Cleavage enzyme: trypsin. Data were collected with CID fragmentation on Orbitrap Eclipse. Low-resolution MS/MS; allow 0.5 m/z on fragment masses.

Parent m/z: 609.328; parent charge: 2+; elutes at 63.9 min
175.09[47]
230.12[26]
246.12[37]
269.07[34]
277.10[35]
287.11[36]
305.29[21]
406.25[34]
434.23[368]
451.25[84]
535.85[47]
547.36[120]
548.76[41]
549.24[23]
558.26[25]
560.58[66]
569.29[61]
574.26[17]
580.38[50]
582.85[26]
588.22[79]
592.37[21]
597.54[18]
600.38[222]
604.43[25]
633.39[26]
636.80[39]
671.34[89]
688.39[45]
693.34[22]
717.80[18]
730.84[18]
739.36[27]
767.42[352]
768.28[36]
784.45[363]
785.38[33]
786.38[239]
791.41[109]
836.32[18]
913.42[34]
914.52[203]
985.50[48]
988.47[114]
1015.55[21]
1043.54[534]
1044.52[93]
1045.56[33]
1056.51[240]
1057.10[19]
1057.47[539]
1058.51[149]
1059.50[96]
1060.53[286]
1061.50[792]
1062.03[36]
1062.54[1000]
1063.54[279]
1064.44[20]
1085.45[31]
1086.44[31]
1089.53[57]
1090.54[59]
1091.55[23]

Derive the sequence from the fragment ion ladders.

The precursor ion at m/z 609.328 carries charge 2+, so its neutral mass is 1216.641 Da.

y ladder from the C-terminus, baseline water + proton = 19.018:
y1 175.09: +156.07 = R
y3 451.25: +276.16 = a gap that may be E + F, or E + M(+15.99), or L/I + Y (this step gives no order)
y5 671.34: +220.09 = a gap that may be G + Y (this step gives no order)
y6 784.45: +113.11 = L/I
From the last y ion up to MH+: 433.20 = E with the terminal +304.21

The b ions, taken from the N-terminus, build up from a proton (1.007):
b1 434.23: +433.22 = E with the terminal +304.21
b2 547.36: +113.13 = L/I
b3 604.43: +57.07 = G
b4 767.42: +162.99 = Y
b5 914.52: +147.10 = F
b6 1043.54: +129.02 = E
Subtract the last b ion from the whole peptide (MH+, less water): 156.10 = R

The peptide (tmtpro)-EIGYFER is the match, with a theoretical mass of 1216.641 Da. The mass differences alone cannot distinguish L from I.

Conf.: secure
Assigned peaks: 175.09 (y(1)), 287.11 (y(2)-NH3), 406.25 (a(1)), 434.23 (b(1)), 451.25 (y(3)), 547.36 (b(2)), 600.38 (p-H2O++), 604.43 (b(3)), 671.34 (y(5)), 767.42 (b(4)), 768.28 (b(4) iso1), 784.45 (y(6)), 785.38 (y(6) iso1), 914.52 (b(5)), 1015.55 (a(6)), 1043.54 (b(6)), 1044.52 (b(6) iso1)